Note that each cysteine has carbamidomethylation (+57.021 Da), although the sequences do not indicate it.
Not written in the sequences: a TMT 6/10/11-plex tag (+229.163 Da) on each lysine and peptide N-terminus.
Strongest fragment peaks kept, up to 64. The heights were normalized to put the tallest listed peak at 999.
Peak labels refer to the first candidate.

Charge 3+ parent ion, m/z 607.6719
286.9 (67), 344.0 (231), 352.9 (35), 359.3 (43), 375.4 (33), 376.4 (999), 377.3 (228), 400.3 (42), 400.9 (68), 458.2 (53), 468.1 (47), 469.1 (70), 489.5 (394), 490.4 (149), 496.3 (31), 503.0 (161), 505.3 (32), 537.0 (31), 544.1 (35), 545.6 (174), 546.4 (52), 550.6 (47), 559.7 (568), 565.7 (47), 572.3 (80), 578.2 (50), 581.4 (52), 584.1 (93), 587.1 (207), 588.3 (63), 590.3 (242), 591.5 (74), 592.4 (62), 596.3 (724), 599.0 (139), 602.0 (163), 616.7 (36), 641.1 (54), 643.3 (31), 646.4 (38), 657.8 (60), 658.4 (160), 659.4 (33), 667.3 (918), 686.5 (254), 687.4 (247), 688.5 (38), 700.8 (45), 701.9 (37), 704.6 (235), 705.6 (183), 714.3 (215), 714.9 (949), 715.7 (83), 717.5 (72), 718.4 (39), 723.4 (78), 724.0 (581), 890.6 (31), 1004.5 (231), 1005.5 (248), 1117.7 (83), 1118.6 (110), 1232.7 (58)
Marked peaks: 376.4 y1+ +K; 489.5 y2+ +I; 704.6 y4+ +NT; 352.9 y4++; 646.4 b4+; 717.5 b5+ +A; 1004.5 b8+ +GDD; 503.0 b8++; 1117.7 b9+ +I; 559.7 b9++; 667.3 b11++ +NT; 723.4 b12++ +I; 686.5 y4-H2O+; 602.0 precursor-H2O+++; 377.3 y1+ isotope; 490.4 y2+ isotope; 718.4 b5+ isotope
ID: SLDTAGDDINTIK [firm, 99%]
Chemical formula: C72[13C]8H135N17[15N]2O28 | Calculated monoisotopic mass: 1819.9933 Da | Error: +0.3 ppm | Intensity explained: 43% | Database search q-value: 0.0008 | From protein: Sorting nexin-13 (SNX13, Q9Y5W8) | Location: 319-331 | Organism: Homo sapiens | Precursor neutral mass: 1819.994 Da

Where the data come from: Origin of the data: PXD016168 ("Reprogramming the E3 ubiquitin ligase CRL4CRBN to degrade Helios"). Species of origin: Homo sapiens. The sample: run type: fraction series; strain: Jurkat; material: cells; health: T-cell acute lymphoblastic leukemia cell line; time: 4 hours; tmt channels: vehicle (DMSO) x3, ALV1 1 µM, ALV2 1 µM; fraction: 15. Proteins were cut into peptides with trypsin. Fragmentation by CID; spectra measured on Orbitrap Fusion Lumos. Fragment masses are of low resolution, good to about 0.5 m/z.